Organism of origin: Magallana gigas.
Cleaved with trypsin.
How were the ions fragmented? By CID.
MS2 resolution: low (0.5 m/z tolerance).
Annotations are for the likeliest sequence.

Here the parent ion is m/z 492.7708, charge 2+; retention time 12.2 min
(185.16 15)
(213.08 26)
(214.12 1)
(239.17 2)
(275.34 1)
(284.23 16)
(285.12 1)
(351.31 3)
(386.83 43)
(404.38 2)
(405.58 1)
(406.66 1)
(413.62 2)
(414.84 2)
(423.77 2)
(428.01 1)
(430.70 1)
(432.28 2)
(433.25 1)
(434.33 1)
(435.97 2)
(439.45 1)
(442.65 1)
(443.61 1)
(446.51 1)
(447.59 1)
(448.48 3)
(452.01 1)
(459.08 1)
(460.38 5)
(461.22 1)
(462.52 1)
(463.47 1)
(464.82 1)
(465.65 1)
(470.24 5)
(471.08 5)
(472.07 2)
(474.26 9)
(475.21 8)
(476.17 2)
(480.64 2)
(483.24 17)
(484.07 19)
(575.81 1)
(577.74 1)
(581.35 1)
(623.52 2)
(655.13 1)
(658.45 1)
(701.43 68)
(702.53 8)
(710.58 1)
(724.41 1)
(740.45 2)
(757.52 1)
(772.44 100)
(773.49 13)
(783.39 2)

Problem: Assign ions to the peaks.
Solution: [(404.38, "y4"), (701.43, "y7"), (351.31, "y7²⁺"), (772.44, "y8"), (386.83, "y8²⁺"), (213.08, "b2"), (284.23, "b3"), (185.16, "a2"), (484.07, "precursor-H2O²⁺"), (702.53, "y7 M+1"), (773.49, "y8 M+1")]

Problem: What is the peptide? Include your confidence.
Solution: LVAPAEEAGK (99%)

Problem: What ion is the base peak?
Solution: You are looking at y8 at m/z 772.44, which corresponds to the last 8 residues (APAEEAGK), charge 1+.

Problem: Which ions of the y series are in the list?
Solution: y4, y7 and y8.

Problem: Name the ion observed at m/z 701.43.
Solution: At m/z 701.43 the ion is y7, which denotes the last 7 residues (PAEEAGK), charge 1+.

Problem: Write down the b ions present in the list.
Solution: b2 and b3.